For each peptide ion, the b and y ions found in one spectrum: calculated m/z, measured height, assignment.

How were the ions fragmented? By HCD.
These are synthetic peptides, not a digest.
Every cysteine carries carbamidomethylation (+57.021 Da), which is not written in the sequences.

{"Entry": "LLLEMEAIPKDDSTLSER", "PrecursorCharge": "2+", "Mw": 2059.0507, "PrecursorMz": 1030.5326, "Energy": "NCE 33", "mz_values": [175.119, 227.175, 340.259, 391.194, 469.302, 504.278, 600.343, 605.325, 666.344, 692.357, 729.385, 796.385, 800.422, 807.384, 860.907, 913.506, 917.449, 922.411, 973.991, 1050.506, 1147.559, 1260.643, 1331.680, 1460.723, 1591.763, 1720.806], "intensity_values": [3, 14, 5, 2, 5, 1, 2, 1, 1, 12, 5, 3, 13, 8, 3, 3, 5, 6, 2, 3, 100, 12, 11, 6, 3, 1], "label": ["y1", "b2", "b3", "y3", "b4", "y4", "b5", "y5", "y12++", "y6", "b6", "y14++", "b7", "y7", "y15++", "b8", "y16++", "y8", "y17++", "y9", "y10", "y11", "y12", "y13", "y14", "y15"]}

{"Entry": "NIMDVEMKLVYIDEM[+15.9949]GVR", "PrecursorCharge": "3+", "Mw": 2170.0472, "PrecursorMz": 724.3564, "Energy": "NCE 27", "mz_values": [175.119, 228.134, 359.175, 478.244, 481.228, 499.734, 537.770, 573.270, 587.304, 607.287, 702.313, 722.314, 735.378, 799.899, 835.398, 847.412, 849.434, 906.947, 972.467, 998.461, 1029.009, 1074.532, 1097.530, 1173.601, 1210.614], "intensity_values": [6, 27, 2, 3, 2, 4, 2, 1, 2, 7, 2, 20, 4, 10, 15, 7, 11, 24, 100, 29, 2, 10, 12, 6, 8], "label": ["y1", "b2", "b3", "y4", "b8++", "y8++", "b9++", "b5", "b10++", "y5", "b6", "y6", "y12++", "y13++", "y7", "b14++", "y14++", "y15++", "y16++", "y8", "y17++", "b9", "y9", "b10", "y10"]}

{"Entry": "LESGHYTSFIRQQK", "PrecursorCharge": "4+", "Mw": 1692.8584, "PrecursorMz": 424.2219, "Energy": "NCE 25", "mz_values": [147.113, 243.134, 262.627, 436.567, 453.761, 455.574, 484.585, 504.285, 527.599, 568.275, 585.817, 654.346, 682.857], "intensity_values": [9, 10, 2, 22, 6, 7, 100, 13, 66, 3, 23, 3, 4], "label": ["y1", "b2", "b5++", "y10+++", "y7++", "y11+++", "y12+++", "y8++", "y13+++", "b10++", "y9++", "y10++", "y11++"]}

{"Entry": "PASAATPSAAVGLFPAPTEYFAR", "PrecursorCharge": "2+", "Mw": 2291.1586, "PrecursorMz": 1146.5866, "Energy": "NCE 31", "mz_values": [169.097, 175.119, 246.156, 256.129, 327.166, 398.203, 499.251, 556.288, 683.336, 685.330, 754.373, 825.410, 883.431, 897.465, 924.479, 954.468, 981.500, 1051.521, 1094.584, 1198.589, 1241.652, 1311.673, 1368.695, 1467.763, 1538.800, 1609.837, 1696.869, 1793.922, 1894.970, 1966.007], "intensity_values": [14, 5, 3, 34, 38, 41, 44, 14, 3, 3, 8, 13, 21, 6, 12, 6, 6, 100, 7, 48, 4, 14, 60, 24, 25, 6, 6, 60, 4, 5], "label": ["b2", "y1", "y2", "b3", "b4", "b5", "b6", "y4", "b8", "y5", "b9", "b10", "y7", "y17++", "b11", "y8", "b12", "y9", "b13", "y10", "b14", "y11", "y12", "y13", "y14", "y15", "y16", "y17", "y18", "y19"]}

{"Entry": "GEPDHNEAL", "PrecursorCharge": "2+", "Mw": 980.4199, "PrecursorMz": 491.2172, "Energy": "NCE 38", "mz_values": [132.102, 187.071, 203.139, 398.185, 536.210, 583.283, 650.253, 698.310, 779.295, 795.363, 850.333], "intensity_values": [100, 63, 24, 8, 8, 22, 11, 6, 20, 25, 8], "label": ["y1", "b2", "y2", "y7++", "b5", "y5", "b6", "y6", "b7", "y7", "b8"]}

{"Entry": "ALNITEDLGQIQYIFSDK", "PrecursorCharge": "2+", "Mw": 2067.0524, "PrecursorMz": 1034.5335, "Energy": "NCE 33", "mz_values": [147.113, 185.128, 262.140, 299.171, 349.172, 412.255, 496.240, 513.303, 609.324, 642.346, 757.373, 772.388, 778.386, 870.457, 885.451, 900.446, 927.478, 1013.530, 1141.589, 1198.610, 1311.694, 1426.721, 1555.764, 1656.812], "intensity_values": [6, 25, 9, 100, 29, 15, 60, 10, 25, 7, 7, 31, 1, 6, 2, 26, 1, 23, 5, 56, 16, 35, 13, 13], "label": ["y1", "b2", "y2", "b3", "y3", "b4", "y4", "b5", "y5", "b6", "b7", "y6", "y13++", "b8", "y15++", "y7", "b9", "y8", "y9", "y10", "y11", "y12", "y13", "y14"]}

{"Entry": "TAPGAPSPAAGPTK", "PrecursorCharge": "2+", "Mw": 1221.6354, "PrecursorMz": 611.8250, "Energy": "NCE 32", "mz_values": [147.113, 173.092, 248.160, 321.184, 327.166, 345.213, 364.701, 398.203, 402.235, 413.227, 448.745, 473.272, 477.256, 525.783, 544.309, 561.301, 641.362, 728.394, 825.446, 896.484, 953.505, 1050.558], "intensity_values": [4, 8, 1, 3, 2, 3, 1, 4, 7, 16, 6, 4, 1, 100, 1, 2, 19, 8, 86, 9, 20, 12], "label": ["y1", "b2", "y2", "y7++", "b4", "y3", "y8++", "b5", "y4", "y9++", "y10++", "y5", "y11++", "y12++", "y6", "y13++", "y7", "y8", "y9", "y10", "y11", "y12"]}